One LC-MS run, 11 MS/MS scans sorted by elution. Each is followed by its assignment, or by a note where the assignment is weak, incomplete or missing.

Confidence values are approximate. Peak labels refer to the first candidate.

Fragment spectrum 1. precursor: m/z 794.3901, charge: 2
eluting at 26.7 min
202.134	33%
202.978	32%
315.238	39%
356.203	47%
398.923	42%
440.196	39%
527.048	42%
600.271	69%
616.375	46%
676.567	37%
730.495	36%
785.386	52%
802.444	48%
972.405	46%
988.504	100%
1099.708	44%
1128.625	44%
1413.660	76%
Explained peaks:
mz,ion
616.375,y6
802.444,y8 +GE
988.504,y10 +GE
356.203,b4
600.271,b6 +ED
972.405,b10
1413.660,b15
785.386,precursor-H2O++
Top hit: GAAREDGEGESAGLLR (90%)
Chemical formula: C63H106N22O26

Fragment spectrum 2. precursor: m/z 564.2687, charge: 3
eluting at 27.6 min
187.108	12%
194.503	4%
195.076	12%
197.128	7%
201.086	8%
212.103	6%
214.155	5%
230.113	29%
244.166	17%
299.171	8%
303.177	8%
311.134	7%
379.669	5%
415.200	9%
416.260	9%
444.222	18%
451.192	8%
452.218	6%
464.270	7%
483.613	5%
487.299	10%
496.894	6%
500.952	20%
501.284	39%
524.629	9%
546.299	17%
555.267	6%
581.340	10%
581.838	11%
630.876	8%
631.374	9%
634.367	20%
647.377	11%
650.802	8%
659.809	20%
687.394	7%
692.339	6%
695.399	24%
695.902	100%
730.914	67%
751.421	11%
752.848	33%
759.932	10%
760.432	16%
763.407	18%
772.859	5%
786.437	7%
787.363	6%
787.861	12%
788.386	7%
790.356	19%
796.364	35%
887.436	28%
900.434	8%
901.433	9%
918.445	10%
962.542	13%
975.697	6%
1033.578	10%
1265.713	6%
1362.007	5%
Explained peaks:
mz,ion
244.166,y2 +PK
790.356,y8
918.445,y9 +K
659.809,y13++
752.848,y14++ +W
796.364,y15++ +S
187.108,b2 +VS
901.433,b8
900.434,y9-H2O
650.802,y13-H2O++
787.363,y15-H2O++
Top hit: VSWGEDVKGSGDETPK (90%)
Chemical formula: C72H111N19O28
Probably mixed in: TQAEVKAAKEFAIQR [z=3] - b2 230.113, y2 303.177, y3 416.260, y4 487.299, y5 634.367, y6 763.407, y8 962.542, y9 1033.578

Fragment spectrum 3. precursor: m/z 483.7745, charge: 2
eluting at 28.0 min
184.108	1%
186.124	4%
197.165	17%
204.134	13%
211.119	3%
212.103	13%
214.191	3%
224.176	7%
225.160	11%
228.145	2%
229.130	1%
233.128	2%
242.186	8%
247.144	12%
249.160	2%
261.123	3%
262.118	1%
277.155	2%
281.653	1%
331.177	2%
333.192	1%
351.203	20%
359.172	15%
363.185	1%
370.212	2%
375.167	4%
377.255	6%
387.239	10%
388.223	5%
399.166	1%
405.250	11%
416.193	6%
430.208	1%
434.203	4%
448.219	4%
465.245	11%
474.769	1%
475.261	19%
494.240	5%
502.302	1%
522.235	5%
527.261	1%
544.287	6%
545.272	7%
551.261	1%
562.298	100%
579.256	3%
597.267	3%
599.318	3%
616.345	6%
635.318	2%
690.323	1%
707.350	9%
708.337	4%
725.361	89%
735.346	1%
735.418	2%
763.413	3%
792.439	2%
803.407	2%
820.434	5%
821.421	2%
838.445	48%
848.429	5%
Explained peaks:
mz,ion
204.134,y2 +GK
351.203,y3 +F
465.245,y4 +N
233.128,y4++
562.298,y5 +P
281.653,y5++
725.361,y6 +Y
363.185,y6++
838.445,y7 +L
242.186,b2 +KL
405.250,b3 +Y
502.302,b4 +P
616.345,b5 +N
763.413,b6 +F
820.434,b7 +G
186.124,y2-H2O
333.192,y3-H2O
448.219,y4-NH3
545.272,y5-NH3
708.337,y6-NH3
821.421,y7-NH3
224.176,b2-H2O
225.160,b2-NH3
387.239,b3-H2O
388.223,b3-NH3
599.318,b5-NH3
803.407,b7-NH3
214.191,a2
377.255,a3
735.418,a6
792.439,a7
474.769,precursor-H2O++
475.261,precursor-NH3++
184.108,PN-CO internal
212.103,PN internal
249.160,LY-CO internal
261.123,YP internal
262.118,NF internal
277.155,LY internal
359.172,PNF internal
375.167,YPN internal
416.193,PNFG internal
522.235,YPNF internal
Top hit: KLYPNFGK (99%)
Chemical formula: C47H71N11O11

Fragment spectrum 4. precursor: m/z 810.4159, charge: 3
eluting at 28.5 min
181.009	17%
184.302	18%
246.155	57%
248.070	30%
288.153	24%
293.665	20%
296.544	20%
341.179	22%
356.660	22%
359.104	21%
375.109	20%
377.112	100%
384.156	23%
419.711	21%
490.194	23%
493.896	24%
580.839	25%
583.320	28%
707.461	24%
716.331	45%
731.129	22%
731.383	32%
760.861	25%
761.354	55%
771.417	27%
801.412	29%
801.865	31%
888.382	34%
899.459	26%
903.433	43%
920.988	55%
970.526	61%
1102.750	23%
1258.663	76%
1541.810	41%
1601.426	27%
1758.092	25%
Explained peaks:
mz,ion
1258.663,y11
1541.810,y14 +PSV
771.417,y14++
920.988,y18++
970.526,y19++ +V
248.070,b2 +C(cam)S
377.112,b3 +E
490.194,b4 +I
359.104,b3-H2O
Top hit: C(cam)SEIVGGGKPSVPATDKIEQTQK (90%)
Chemical formula: C102H173N29O37S

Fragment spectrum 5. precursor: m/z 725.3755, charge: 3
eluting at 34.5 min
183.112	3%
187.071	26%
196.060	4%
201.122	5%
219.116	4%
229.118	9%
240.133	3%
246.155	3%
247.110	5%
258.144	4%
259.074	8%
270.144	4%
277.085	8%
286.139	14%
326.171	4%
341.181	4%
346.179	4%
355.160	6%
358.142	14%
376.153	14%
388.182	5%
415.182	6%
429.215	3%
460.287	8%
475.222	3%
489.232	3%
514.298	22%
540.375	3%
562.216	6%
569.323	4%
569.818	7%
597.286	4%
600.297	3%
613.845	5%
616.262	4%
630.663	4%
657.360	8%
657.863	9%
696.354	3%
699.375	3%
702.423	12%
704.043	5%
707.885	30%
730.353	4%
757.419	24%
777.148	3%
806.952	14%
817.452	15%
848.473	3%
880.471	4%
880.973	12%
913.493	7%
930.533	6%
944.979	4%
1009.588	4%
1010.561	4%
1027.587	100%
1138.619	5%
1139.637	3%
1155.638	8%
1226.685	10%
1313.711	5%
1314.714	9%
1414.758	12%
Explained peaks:
mz,ion
246.155,y2 +AR
460.287,y4 +TL
702.423,y6 +NK
817.452,y7 +D
930.533,y8 +L
1027.587,y9 +P
514.298,y9++
1155.638,y10 +Q
1226.685,y11 +A
613.845,y11++
1313.711,y12 +S
657.360,y12++
1414.758,y13 +T
707.885,y13++
757.419,y14++ +V
806.952,y15++ +V
880.471,y16++ +M(ox)
187.071,b2 +GE
286.139,b3 +V
415.182,b4 +E
562.216,b5 +M(ox)
1010.561,y9-NH3
1138.619,y10-NH3
569.323,y10-H2O++
569.818,y10-NH3++
699.375,y13-NH3++
848.473,y16-CH4SO++
597.286,b6-CH4SO
696.354,b7-CH4SO
258.144,a3
704.043,precursor-CH4SO+++
183.112,VT-H2O internal
201.122,VT internal
219.116,M(ox)V-CO internal
229.118,EV internal
247.110,M(ox)V internal
259.074,EM(ox)-H2O internal
277.085,EM(ox) internal
326.171,PLD internal
346.179,M(ox)VV internal
358.142,VEM(ox)-H2O internal
376.153,VEM(ox) internal
388.182,TSAQ internal
475.222,VEM(ox)V internal
657.863,y12++ 13C
Top hit: GEVEM(ox)VVTSAQPLDNKTLAR (99%)
Chemical formula: C91H156N26O33S

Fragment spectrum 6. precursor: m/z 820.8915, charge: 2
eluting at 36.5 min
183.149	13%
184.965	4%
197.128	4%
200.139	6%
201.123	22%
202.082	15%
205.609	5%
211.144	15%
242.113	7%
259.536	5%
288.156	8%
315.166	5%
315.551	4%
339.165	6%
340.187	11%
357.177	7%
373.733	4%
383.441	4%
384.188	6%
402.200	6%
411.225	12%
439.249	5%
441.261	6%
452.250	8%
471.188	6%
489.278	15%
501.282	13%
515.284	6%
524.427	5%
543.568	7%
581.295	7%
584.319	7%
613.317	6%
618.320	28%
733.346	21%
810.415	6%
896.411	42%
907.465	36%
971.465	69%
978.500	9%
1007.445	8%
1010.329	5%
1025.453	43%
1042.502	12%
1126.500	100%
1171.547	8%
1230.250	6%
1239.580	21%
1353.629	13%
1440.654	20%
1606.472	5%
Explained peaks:
mz,ion
489.278,y4
618.320,y5 +E
733.346,y6 +D
896.411,y7 +Y
1025.453,y8 +E
1126.500,y9 +T
1239.580,y10 +L
1353.629,y11 +N
1440.654,y12 +S
201.123,b2 +SL
288.156,b3 +S
402.200,b4 +N
515.284,b5 +L
1007.445,y8-H2O
384.188,b4-H2O
202.082,SN internal
315.166,LSN internal
Top hit: SLSNLTEYDESLNR (99%)
Chemical formula: C68H109N19O28

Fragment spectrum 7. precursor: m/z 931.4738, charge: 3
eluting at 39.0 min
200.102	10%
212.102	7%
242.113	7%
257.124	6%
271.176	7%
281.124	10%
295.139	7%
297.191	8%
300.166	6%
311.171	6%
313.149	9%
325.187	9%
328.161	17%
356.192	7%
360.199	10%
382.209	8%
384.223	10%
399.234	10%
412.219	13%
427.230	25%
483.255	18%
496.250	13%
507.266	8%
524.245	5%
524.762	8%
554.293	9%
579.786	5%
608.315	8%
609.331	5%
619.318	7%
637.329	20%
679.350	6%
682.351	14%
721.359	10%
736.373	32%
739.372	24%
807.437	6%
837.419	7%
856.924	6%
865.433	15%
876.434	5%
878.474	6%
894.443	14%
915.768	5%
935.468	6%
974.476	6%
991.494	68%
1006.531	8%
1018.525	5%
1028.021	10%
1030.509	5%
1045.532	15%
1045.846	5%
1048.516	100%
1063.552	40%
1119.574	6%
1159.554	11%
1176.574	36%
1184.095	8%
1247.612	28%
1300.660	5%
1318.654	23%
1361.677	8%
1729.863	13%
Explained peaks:
mz,ion
360.199,y3 +GQR
507.266,y4 +F
608.315,y5 +T
679.350,y6 +A
736.373,y7 +G
837.419,y8 +T
894.443,y9 +G
991.494,y10 +P
496.250,y10++
1048.516,y11 +G
524.762,y11++
1176.574,y12 +Q
1247.612,y13 +A
1318.654,y14 +A
1729.863,y19
865.433,y19++
200.102,b3 +AGA
356.192,b5 +VG
427.230,b6 +A
739.372,b10
1063.552,b14
1361.677,b18
876.434,y9-H2O
974.476,y10-NH3
1030.509,y11-H2O
1159.554,y12-NH3
579.786,y12-H2O++
856.924,y19-NH3++
1018.525,y23-H2O++
721.359,b10-H2O
1045.532,b14-H2O
399.234,a6
212.102,PGG internal
242.113,PGS internal
257.124,AQG internal
313.149,APGS internal
325.187,VGAP internal
328.161,AAQG internal
384.223,LAAQ internal
412.219,PGSGL internal
483.255,PGSGLA internal
Top hit: AGAVGAPGSAPGGLPGSGLAAQGPGTGATFGQR (99%)
Chemical formula: C119H190N38O40

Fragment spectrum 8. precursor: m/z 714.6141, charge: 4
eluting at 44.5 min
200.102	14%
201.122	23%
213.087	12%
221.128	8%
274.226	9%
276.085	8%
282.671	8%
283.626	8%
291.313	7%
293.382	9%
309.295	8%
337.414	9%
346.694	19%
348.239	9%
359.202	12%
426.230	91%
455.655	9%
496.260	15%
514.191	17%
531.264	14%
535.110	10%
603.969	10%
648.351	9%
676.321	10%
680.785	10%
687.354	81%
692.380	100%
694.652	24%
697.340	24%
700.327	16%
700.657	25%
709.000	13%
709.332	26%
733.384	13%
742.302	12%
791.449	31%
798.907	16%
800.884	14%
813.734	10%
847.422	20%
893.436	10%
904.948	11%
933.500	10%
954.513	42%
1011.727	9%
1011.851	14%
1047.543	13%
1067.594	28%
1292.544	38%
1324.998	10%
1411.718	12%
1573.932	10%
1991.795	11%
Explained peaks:
mz,ion
359.202,y3 +SPR
496.260,y4 +H
692.380,y6 +PV
346.694,y6++
791.449,y7 +V
954.513,y8 +Y
1067.594,y9 +L
648.351,y11++ +EV
798.907,y13++ +WD
904.948,y15++ +PD
201.122,b2 +TV
933.500,b8
1047.543,b9 +N
847.422,y14-H2O++
514.191,PDWD internal
742.302,PDWDEV internal
Top hit: TVTFKNELNPDWDEVLYVPVHSPR (90%)
Chemical formula: C131H195N33O39

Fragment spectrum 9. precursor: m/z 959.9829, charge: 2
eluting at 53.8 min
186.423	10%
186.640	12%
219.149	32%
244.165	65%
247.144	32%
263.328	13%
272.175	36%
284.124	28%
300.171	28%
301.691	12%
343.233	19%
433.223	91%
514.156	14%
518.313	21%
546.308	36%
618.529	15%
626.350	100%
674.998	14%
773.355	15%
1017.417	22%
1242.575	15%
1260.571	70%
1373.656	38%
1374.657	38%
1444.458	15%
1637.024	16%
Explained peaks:
mz,ion
244.165,y2 +PK
343.233,y3 +V
626.350,y6 +PAD
1260.571,y12
1373.656,y13 +L
247.144,b2 +FV
433.223,b3 +W
546.308,b4 +L
219.149,a2
518.313,a4
272.175,WL-CO internal
284.124,DPA internal
300.171,WL internal
1374.657,y13 13C
Top hit: FVWLLGADEFDPADVPK (90%)
Chemical formula: C92H131N19O26

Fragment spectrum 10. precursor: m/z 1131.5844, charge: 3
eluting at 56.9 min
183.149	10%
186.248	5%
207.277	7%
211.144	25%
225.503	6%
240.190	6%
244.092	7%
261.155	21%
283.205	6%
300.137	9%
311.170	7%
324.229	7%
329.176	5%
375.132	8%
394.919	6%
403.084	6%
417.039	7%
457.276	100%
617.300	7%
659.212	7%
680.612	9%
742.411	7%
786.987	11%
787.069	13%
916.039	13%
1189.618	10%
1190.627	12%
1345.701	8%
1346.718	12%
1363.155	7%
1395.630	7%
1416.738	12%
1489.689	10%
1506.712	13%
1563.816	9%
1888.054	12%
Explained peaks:
mz,ion
261.155,y2 +NK
457.276,y4 +PV
742.411,y7 +DAV
1189.618,y11
1345.701,y13 +GV
1416.738,y14 +A
1563.816,y15 +F
1506.712,b13
617.300,b5-H2O
1489.689,b13-NH3
183.149,PL-CO internal
211.144,PL internal
244.092,NE internal
300.137,PMA internal
311.170,PVN internal
324.229,PLI internal
375.132,NEM internal
1190.627,y11 13C
Top hit: QKQYSPMAVNEMVPLIFAGVNGYLDAVPVNK (90%)
Chemical formula: C154H242N38O44S2

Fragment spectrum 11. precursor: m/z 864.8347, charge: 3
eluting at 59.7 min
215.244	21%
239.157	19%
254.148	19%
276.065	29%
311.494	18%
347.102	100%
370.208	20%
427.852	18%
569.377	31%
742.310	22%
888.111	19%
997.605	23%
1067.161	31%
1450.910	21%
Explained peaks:
mz,ion
569.377,y5
1450.910,y13
1067.161,y20++
276.065,b2 +C(cam)D
347.102,b3 +A
370.208,IAQG internal
Top hit: C(cam)DAIAQGLITVVQSLNLKVPIIAR (60%)

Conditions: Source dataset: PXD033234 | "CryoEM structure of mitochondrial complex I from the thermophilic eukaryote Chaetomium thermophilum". Source species: Thermochaetoides thermophila. Experimental condition: material: purified mitochondrial complex I. The sample was digested using trypsin. Fragment spectra were generated by HCD and measured on Orbitrap Fusion Lumos.